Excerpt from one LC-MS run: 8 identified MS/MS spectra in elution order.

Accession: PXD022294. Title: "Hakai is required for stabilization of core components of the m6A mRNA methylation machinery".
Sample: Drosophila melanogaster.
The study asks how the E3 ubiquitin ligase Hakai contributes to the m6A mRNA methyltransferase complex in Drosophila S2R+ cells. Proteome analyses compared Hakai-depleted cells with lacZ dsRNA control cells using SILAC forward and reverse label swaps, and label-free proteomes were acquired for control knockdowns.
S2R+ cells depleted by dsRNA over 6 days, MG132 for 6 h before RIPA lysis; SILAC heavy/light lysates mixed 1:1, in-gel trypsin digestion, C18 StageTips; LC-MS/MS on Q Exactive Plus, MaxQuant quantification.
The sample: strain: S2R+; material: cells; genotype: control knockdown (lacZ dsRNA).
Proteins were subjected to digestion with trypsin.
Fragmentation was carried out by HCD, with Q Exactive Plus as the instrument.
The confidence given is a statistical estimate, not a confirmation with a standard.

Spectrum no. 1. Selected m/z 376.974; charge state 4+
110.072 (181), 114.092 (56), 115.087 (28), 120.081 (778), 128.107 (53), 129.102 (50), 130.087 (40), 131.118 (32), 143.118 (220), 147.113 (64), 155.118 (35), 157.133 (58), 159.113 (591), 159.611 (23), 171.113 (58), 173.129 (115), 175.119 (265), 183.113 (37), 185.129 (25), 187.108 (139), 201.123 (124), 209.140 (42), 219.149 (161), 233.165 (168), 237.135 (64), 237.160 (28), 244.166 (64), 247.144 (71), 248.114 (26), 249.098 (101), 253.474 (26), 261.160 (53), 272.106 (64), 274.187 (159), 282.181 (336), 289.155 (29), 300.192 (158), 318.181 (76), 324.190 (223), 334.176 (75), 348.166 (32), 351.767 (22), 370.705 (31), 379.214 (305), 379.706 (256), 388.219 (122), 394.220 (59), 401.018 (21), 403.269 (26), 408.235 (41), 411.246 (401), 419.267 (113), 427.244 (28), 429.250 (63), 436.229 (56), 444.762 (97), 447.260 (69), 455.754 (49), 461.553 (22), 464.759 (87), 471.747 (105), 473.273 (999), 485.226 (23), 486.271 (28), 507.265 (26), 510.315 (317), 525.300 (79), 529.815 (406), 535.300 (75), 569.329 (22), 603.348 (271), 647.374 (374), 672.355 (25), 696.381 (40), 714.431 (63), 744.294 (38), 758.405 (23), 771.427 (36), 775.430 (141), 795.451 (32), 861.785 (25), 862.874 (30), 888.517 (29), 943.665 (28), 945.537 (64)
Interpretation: LSVFLGLQHVHVR - 0.99
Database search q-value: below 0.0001
Assignments: 175.119 (y1) | 274.187 (y2) | 411.246 (y3) | 510.315 (y4) | 647.374 (y5) | 324.190 (y5 2+) | 775.430 (y6) | 388.219 (y6 2+) | 888.517 (y7) | 444.762 (y7 2+) | 945.537 (y8) | 473.273 (y8 2+) | 529.815 (y9 2+) | 603.348 (y10 2+) | 201.123 (b2) | 300.192 (b3) | 447.260 (b4) | 394.220 (y3-NH3) | 247.144 (y4-NH3 2+) | 758.405 (y6-NH3) | 379.706 (y6-NH3 2+) | 464.759 (y8-NH3 2+) | 183.113 (b2-H2O) | 282.181 (b3-H2O) | 429.250 (b4-H2O) | 173.129 (a2) | 419.267 (a4) | 143.118 (internal LG-CO) | 159.113 (internal SV-CO) | 171.113 (internal LG) | 187.108 (internal SV) | 209.140 (internal HV-CO) | 233.165 (internal FL-CO) | 237.135 (internal HV) | 261.160 (internal FL) | 318.181 (internal FLG) | 334.176 (internal SVF) | 436.229 (internal GLQH) | 110.072 (Imm-H) | 120.081 (Imm-F)

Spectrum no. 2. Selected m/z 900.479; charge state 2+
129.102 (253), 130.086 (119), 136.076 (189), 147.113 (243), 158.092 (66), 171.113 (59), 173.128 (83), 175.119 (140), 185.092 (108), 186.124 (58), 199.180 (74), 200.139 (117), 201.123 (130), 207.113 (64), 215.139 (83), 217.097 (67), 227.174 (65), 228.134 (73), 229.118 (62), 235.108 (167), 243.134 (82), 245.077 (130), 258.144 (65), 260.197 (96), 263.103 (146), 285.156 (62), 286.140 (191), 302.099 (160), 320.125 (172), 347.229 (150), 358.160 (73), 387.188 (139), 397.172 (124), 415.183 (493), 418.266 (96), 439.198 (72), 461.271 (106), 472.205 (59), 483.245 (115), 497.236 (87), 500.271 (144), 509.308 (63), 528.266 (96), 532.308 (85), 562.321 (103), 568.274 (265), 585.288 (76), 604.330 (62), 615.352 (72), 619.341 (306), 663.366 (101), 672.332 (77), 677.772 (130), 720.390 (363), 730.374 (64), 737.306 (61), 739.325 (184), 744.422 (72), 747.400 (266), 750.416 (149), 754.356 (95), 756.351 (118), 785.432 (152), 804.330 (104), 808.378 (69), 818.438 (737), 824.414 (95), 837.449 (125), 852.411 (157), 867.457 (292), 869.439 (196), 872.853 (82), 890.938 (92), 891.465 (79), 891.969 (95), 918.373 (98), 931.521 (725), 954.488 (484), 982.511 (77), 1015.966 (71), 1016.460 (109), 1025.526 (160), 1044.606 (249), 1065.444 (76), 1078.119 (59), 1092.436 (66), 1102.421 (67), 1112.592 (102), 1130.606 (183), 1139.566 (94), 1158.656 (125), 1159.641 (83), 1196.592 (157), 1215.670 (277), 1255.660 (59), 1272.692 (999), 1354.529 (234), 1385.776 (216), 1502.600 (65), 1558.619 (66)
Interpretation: IGDELGGNILAQSNASLK - 0.99
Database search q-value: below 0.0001
Assignments: 147.113 (y1) | 260.197 (y2) | 347.229 (y3) | 418.266 (y4) | 532.308 (y5) | 619.341 (y6) | 747.400 (y7) | 818.438 (y8) | 931.521 (y9) | 1044.606 (y10) | 1158.656 (y11) | 1215.670 (y12) | 1272.692 (y13) | 1385.776 (y14) | 171.113 (b2) | 286.140 (b3) | 415.183 (b4) | 528.266 (b5) | 585.288 (b6) | 756.351 (b8) | 869.439 (b9) | 129.102 (y1-H2O) | 130.086 (y1-NH3) | 730.374 (y7-NH3) | 1255.660 (y13-NH3) | 397.172 (b4-H2O) | 739.325 (b8-NH3) | 852.411 (b9-NH3) | 258.144 (a3) | 387.188 (a4) | 500.271 (a5) | 891.465 (precursor-H2O 2+) | 891.969 (precursor-NH3 2+) | 173.128 (internal SL-CO) | 199.180 (internal IL-CO) | 200.139 (internal NI-CO) | 201.123 (internal SL) | 215.139 (internal EL-CO) | 227.174 (internal IL) | 228.134 (internal NI) | 243.134 (internal EL) | 245.077 (internal DE) | 285.156 (internal GNI) | 302.099 (internal GDE) | 358.160 (internal DEL)

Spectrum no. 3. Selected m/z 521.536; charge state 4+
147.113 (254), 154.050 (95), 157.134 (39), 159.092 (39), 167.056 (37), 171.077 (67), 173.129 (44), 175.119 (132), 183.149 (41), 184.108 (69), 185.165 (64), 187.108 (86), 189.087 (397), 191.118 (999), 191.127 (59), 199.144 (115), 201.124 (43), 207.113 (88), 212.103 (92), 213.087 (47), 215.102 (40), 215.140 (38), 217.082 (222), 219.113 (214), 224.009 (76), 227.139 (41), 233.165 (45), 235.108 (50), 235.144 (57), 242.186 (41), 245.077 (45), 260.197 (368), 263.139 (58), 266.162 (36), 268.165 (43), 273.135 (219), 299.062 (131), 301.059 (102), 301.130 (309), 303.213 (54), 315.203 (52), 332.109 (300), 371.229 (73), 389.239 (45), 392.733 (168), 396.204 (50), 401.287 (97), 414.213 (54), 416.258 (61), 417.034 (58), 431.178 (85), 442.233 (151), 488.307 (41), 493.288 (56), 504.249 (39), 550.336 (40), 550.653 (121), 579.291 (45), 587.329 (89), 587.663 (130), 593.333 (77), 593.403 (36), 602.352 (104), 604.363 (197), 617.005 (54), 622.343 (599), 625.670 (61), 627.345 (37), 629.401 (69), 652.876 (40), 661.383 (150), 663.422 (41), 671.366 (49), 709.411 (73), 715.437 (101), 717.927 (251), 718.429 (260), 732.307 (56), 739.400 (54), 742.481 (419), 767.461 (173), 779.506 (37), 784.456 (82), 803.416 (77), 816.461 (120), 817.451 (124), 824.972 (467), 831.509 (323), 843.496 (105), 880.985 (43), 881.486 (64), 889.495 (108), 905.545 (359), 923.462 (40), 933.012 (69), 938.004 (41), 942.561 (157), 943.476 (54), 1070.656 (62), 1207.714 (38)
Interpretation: AFSEDVLNHKVQLNVELK - 0.99
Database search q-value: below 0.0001
Assignments: 147.113 (y1) | 260.197 (y2) | 389.239 (y3) | 488.307 (y4) | 602.352 (y5) | 715.437 (y6) | 843.496 (y7) | 942.561 (y8) | 1070.656 (y9) | 1207.714 (y10) | 604.363 (y10 2+) | 661.383 (y11 2+) | 717.927 (y12 2+) | 767.461 (y13 2+) | 824.972 (y14 2+) | 889.495 (y15 2+) | 593.333 (y15 3+) | 933.012 (y16 2+) | 622.343 (y16 3+) | 671.366 (y17 3+) | 219.113 (b2) | 414.213 (b11 3+) | 242.186 (y2-H2O) | 371.229 (y3-H2O) | 652.876 (y11-NH3 2+) | 709.411 (y12-NH3 2+) | 816.461 (y14-NH3 2+) | 880.985 (y15-NH3 2+) | 191.118 (a2) | 187.108 (internal DV-CO) | 189.087 (internal SE-CO) | 207.113 (internal FS-CO) | 215.102 (internal DV) | 217.082 (internal SE) | 235.108 (internal FS) | 245.077 (internal ED) | 266.162 (internal HK) | 332.109 (internal SED) | 431.178 (internal SEDV) | 442.233 (internal DVLN) | 493.288 (internal LNHK) | 718.429 (y12 2+ iso1) | 881.486 (y15-NH3 2+ iso1)
Likely co-fragmented peptide: HYILDLLR (2+, m/z 521.81): 175.119 (y1) | 301.130 (b2) | 401.287 (y3) | 629.401 (y5) | 742.481 (y6) | 905.545 (y7)

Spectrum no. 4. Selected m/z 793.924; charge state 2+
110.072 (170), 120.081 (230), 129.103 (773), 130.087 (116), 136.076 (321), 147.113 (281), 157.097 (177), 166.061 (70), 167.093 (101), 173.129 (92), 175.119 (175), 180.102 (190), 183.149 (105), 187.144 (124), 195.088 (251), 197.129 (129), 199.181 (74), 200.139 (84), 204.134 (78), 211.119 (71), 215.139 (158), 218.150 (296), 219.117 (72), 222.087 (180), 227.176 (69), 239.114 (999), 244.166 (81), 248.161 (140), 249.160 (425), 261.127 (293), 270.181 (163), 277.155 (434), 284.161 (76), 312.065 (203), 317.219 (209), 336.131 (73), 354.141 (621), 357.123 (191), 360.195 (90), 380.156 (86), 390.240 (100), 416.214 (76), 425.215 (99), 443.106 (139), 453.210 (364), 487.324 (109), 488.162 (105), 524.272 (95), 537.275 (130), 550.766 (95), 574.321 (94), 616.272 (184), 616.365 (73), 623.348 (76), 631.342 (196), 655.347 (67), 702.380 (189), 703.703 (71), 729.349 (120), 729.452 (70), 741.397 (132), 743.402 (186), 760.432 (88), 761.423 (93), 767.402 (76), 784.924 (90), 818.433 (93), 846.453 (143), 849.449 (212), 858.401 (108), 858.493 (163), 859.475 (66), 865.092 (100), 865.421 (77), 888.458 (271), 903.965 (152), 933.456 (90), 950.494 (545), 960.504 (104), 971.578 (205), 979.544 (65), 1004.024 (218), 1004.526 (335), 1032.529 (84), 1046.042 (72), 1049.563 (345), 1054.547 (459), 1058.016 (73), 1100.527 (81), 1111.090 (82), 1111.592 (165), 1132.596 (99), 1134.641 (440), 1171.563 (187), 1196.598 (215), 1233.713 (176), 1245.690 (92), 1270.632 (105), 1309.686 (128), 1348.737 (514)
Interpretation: THDVYLELEAVVAK - 0.99
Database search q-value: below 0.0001
Assignments: 147.113 (y1) | 218.150 (y2) | 317.219 (y3) | 487.324 (y5) | 616.365 (y6) | 729.452 (y7) | 858.493 (y8) | 971.578 (y9) | 1134.641 (y10) | 1233.713 (y11) | 1348.737 (y12) | 743.402 (y13 2+) | 239.114 (b2) | 354.141 (b3) | 453.210 (b4) | 616.272 (b5) | 858.401 (b7) | 1100.527 (b9) | 550.766 (b9 2+) | 1171.563 (b10) | 1270.632 (b11) | 129.103 (y1-H2O) | 130.087 (y1-NH3) | 200.139 (y2-H2O) | 336.131 (b3-H2O) | 211.119 (a2) | 425.215 (a4) | 784.924 (precursor-H2O 2+) | 270.181 (internal AVV) | 110.072 (Imm-H) | 136.076 (Imm-Y)

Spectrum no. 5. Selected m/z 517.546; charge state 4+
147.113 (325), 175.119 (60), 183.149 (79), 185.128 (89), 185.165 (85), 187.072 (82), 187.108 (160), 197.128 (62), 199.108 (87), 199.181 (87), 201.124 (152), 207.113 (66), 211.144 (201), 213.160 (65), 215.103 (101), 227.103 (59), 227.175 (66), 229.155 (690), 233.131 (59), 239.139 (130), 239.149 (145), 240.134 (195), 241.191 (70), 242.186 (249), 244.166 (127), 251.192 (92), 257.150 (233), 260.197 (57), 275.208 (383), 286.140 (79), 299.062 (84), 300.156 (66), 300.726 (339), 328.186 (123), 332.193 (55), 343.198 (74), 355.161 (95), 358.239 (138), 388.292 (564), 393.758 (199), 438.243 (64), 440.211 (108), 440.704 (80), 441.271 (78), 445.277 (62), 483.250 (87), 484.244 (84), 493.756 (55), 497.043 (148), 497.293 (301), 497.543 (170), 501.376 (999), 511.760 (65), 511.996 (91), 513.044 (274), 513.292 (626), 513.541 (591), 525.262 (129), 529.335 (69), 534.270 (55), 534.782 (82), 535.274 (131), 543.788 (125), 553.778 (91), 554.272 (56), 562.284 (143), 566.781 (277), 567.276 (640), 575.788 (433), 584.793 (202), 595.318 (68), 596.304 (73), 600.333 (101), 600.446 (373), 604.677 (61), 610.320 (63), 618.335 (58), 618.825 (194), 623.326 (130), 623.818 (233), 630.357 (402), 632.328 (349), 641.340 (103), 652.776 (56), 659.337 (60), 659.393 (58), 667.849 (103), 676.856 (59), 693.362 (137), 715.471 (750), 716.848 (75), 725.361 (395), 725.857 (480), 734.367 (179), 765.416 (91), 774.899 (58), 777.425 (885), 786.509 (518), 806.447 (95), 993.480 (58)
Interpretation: QKDGALHM[Oxidation]IGTLADVLLKK - 0.99
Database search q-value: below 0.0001
Assignments: 147.113 (y1) | 275.208 (y2) | 388.292 (y3) | 501.376 (y4) | 251.192 (y4 2+) | 600.446 (y5) | 300.726 (y5 2+) | 715.471 (y6) | 358.239 (y6 2+) | 786.509 (y7) | 393.758 (y7 2+) | 529.335 (y10 2+) | 659.393 (y12 2+) | 534.270 (b10 2+) | 584.793 (b11 2+) | 641.340 (b12 2+) | 676.856 (b13 2+) | 734.367 (b14 2+) | 239.149 (b2-H2O) | 240.134 (b2-NH3) | 355.161 (b3-NH3) | 595.318 (b6-H2O) | 596.304 (b6-NH3) | 440.211 (b8-H2O 2+) | 440.704 (b8-NH3 2+) | 993.480 (b9-NH3) | 525.262 (b10-H2O 2+) | 575.788 (b11-H2O 2+) | 632.328 (b12-H2O 2+) | 667.849 (b13-H2O 2+) | 725.361 (b14-H2O 2+) | 725.857 (b14-NH3 2+) | 774.899 (b15-H2O 2+) | 513.044 (precursor-H2O 4+) | 513.292 (precursor-NH3 4+) | 185.128 (internal AL) | 185.165 (internal VL-CO) | 187.072 (internal AD) | 187.108 (internal DV-CO) | 199.181 (internal LL-CO) | 213.160 (internal VL) | 215.103 (internal DV) | 227.175 (internal LL) | 242.186 (internal LK) | 286.140 (internal ADV) | 300.156 (internal LAD) | 328.186 (internal DVL) | 343.198 (internal GTLA) | 441.271 (internal DVLL) | 513.541 (precursor-NH3 4+ iso1)

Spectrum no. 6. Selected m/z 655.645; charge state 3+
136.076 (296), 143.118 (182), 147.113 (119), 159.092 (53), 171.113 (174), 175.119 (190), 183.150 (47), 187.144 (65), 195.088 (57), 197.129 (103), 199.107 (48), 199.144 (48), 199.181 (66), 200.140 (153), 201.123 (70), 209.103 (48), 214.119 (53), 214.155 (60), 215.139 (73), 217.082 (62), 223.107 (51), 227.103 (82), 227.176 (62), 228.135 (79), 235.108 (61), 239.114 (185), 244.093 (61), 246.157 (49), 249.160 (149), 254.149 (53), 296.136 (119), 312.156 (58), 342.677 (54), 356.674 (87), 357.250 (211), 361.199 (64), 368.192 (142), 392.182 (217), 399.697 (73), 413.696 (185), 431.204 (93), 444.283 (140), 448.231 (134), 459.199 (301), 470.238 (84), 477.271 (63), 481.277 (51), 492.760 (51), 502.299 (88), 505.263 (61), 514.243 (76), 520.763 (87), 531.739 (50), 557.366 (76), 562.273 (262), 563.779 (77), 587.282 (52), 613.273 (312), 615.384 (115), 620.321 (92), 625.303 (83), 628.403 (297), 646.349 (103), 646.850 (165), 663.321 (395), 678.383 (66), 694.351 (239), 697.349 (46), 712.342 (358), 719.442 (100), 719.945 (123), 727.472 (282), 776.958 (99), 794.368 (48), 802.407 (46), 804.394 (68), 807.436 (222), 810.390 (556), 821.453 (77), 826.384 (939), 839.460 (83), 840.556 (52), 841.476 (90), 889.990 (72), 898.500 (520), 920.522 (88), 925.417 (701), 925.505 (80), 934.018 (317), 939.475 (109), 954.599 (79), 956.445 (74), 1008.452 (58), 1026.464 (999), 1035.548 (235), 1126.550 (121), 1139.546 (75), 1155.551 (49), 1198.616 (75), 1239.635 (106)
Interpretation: THGYPGVNITDFTNSWR - 0.99
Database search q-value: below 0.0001
Assignments: 175.119 (y1) | 361.199 (y2) | 448.231 (y3) | 562.273 (y4) | 663.321 (y5) | 810.390 (y6) | 925.417 (y7) | 1026.464 (y8) | 1139.546 (y9) | 239.114 (b2) | 296.136 (b3) | 459.199 (b4) | 613.273 (b6) | 712.342 (b7) | 356.674 (b7 2+) | 826.384 (b8) | 413.696 (b8 2+) | 939.475 (b9) | 470.238 (b9 2+) | 520.763 (b10 2+) | 1155.551 (b11) | 431.204 (y3-NH3) | 1008.452 (y8-H2O) | 187.144 (internal IT-CO) | 195.088 (internal HG) | 197.129 (internal IT-H2O) | 200.140 (internal NI-CO) | 214.119 (internal VN) | 215.139 (internal IT) | 217.082 (internal TD) | 228.135 (internal NI) | 254.149 (internal PGV) | 368.192 (internal PGVN) | 481.277 (internal PGVNI) | 136.076 (Imm-Y) | 159.092 (Imm-W)
Likely co-fragmented peptide: VANEDVRDINLVAISPLK (3+, m/z 656.04): 147.113 (y1) | 171.113 (b2) | 357.250 (y3) | 444.283 (y4) | 557.366 (y5) | 628.403 (y6) | 727.472 (y7) | 840.556 (y8) | 954.599 (y9) | 1126.550 (b10) | 1239.635 (b11)

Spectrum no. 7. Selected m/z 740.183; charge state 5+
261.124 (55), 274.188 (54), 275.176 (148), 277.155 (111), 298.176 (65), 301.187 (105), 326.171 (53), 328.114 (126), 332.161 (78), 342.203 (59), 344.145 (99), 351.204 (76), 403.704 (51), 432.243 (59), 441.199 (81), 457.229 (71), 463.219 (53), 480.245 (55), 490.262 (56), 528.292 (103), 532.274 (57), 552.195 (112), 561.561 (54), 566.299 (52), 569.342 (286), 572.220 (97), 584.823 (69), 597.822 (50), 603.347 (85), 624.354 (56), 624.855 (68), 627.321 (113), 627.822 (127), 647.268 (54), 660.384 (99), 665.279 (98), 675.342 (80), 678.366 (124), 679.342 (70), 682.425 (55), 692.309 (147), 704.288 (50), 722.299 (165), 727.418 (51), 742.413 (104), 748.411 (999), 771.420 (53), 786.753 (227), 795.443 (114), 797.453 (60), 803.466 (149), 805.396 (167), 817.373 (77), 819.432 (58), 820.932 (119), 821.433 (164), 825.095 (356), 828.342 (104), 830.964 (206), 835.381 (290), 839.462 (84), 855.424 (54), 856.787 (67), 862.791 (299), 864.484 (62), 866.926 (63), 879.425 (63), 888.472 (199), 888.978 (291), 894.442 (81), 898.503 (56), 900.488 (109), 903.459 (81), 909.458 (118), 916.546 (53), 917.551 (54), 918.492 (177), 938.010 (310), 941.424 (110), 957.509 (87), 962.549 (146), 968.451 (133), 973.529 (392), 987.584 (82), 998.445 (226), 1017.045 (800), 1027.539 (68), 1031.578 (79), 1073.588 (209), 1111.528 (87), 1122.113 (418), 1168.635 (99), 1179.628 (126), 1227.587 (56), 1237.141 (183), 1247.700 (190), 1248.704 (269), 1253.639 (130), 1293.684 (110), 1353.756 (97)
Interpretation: AVYSDADLYLLDDPLSAVDAHVGKHIFEEVIGPK - 0.99
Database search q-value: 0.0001
Assignments: 301.187 (y3) | 771.420 (y7) | 918.492 (y8) | 1031.578 (y9) | 1168.635 (y10) | 584.823 (y10 2+) | 1353.756 (y12) | 795.443 (y14 2+) | 830.964 (y15 2+) | 888.472 (y16 2+) | 938.010 (y17 2+) | 973.529 (y18 2+) | 1017.045 (y19 2+) | 678.366 (y19 3+) | 1073.588 (y20 2+) | 1122.113 (y21 2+) | 748.411 (y21 3+) | 1179.628 (y22 2+) | 786.753 (y22 3+) | 1237.141 (y23 2+) | 825.095 (y23 3+) | 1293.684 (y24 2+) | 862.791 (y24 3+) | 900.488 (y25 3+) | 722.299 (b7) | 835.381 (b8) | 998.445 (b9) | 1111.528 (b10) | 704.288 (b7-H2O) | 817.373 (b8-H2O) | 277.155 (internal LY) | 298.176 (internal PLS) | 326.171 (internal DPL) | 328.114 (internal DDP) | 342.203 (internal LLD) | 344.145 (internal LDD) | 441.199 (internal LDDP) | 457.229 (internal LLDD) | 463.219 (internal ADLY) | 888.978 (y16 2+ iso1)

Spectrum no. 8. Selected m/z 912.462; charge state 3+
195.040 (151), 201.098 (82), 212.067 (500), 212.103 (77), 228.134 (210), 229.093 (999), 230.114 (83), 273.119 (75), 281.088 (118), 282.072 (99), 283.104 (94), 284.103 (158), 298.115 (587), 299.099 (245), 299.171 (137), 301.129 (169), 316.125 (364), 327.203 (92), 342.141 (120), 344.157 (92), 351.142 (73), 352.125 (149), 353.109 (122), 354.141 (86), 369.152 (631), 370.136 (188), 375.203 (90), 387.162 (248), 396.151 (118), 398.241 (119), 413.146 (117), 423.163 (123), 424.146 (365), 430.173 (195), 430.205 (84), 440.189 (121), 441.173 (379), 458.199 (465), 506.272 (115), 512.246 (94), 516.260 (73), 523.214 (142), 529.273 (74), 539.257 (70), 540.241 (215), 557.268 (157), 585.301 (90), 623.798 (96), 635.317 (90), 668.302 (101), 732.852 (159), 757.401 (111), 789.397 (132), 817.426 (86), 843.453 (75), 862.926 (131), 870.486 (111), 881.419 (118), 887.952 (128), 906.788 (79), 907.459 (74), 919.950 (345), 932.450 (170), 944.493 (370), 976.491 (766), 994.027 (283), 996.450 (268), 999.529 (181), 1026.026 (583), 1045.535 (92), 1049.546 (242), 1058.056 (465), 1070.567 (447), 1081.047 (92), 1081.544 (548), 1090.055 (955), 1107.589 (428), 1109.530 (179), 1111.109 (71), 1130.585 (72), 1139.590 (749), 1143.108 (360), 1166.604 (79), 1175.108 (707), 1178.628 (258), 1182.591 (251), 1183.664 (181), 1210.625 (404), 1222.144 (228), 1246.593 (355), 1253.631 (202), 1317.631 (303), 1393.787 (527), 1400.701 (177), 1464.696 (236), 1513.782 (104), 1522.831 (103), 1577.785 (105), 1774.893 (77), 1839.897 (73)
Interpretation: NNSAAVQVLNFLFAHIDM[Oxidation]VEAM[Oxidation]LR - 0.99
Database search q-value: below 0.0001
Assignments: 506.272 (y4) | 635.317 (y5) | 881.419 (y7) | 996.450 (y8) | 1109.530 (y9) | 1246.593 (y10) | 623.798 (y10 2+) | 1317.631 (y11) | 1464.696 (y12) | 732.852 (y12 2+) | 1577.785 (y13) | 789.397 (y13 2+) | 862.926 (y14 2+) | 919.950 (y15 2+) | 976.491 (y16 2+) | 1026.026 (y17 2+) | 1090.055 (y18 2+) | 1139.590 (y19 2+) | 1175.108 (y20 2+) | 1210.625 (y21 2+) | 229.093 (b2) | 316.125 (b3) | 387.162 (b4) | 458.199 (b5) | 557.268 (b6) | 817.426 (y7-CH4SO) | 932.450 (y8-CH4SO) | 1045.535 (y9-CH4SO) | 1182.591 (y10-CH4SO) | 1253.631 (y11-CH4SO) | 1400.701 (y12-CH4SO) | 1513.782 (y13-CH4SO) | 1774.893 (y15-CH4SO) | 887.952 (y15-CH4SO 2+) | 944.493 (y16-CH4SO 2+) | 994.027 (y17-CH4SO 2+) | 1058.056 (y18-CH4SO 2+) | 1081.047 (y18-H2O 2+) | 1081.544 (y18-NH3 2+) | 1107.589 (y19-CH4SO 2+) | 1130.585 (y19-H2O 2+) | 1143.108 (y20-CH4SO 2+) | 1166.604 (y20-NH3 2+) | 1178.628 (y21-CH4SO 2+) | 212.067 (b2-NH3) | 298.115 (b3-H2O) | 299.099 (b3-NH3) | 369.152 (b4-H2O) | 370.136 (b4-NH3) | 440.189 (b5-H2O) | 441.173 (b5-NH3) | 539.257 (b6-H2O) | 540.241 (b6-NH3) | 668.302 (b7-NH3) | 201.098 (a2) | 430.205 (a5) | 529.273 (a6) | 906.788 (precursor-NH3 3+) | 212.103 (internal SAA-H2O) | 228.134 (internal VQ) | 230.114 (internal SAA) | 273.119 (internal NSA) | 299.171 (internal AVQ) | 327.203 (internal VQV) | 344.157 (internal NSAA) | 375.203 (internal LNF) | 398.241 (internal AVQV)